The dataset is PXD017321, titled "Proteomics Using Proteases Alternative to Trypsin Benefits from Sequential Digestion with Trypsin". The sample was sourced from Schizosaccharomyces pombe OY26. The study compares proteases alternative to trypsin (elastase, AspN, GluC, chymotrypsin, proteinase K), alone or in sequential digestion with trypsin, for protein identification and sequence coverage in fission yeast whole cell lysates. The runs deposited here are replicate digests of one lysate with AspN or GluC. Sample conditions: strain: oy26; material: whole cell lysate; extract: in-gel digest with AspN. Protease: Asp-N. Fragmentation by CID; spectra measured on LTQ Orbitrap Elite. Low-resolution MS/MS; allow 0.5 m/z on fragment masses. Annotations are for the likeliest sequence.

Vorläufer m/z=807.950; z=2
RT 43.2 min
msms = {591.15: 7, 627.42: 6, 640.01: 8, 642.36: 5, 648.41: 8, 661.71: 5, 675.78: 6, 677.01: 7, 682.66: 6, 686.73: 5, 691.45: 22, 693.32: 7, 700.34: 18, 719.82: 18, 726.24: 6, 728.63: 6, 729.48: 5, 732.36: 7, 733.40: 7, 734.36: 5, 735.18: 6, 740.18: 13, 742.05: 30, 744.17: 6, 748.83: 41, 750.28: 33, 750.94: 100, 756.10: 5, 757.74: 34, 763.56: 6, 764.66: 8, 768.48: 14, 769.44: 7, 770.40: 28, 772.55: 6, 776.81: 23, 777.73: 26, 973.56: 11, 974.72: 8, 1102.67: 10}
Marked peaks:
y13^2: 750.94
b13^2: 748.83
b6: 770.40
y9: 973.56
y10: 1102.67
y9 M+1: 974.72
y7: 732.36
b5: 642.36
Possible peptides:
1. DKLREKINAARAET (confidence 99%)
Chemical formula: C67H119N23O23
Share of listed intensity explained: 36%
Backbone bonds with an ion: 6 of 13
Protein match: Tropomyosin (cdc8, Q02088)
Location: 2-15
Residues the ladder does not order: K2-R4, N8-E13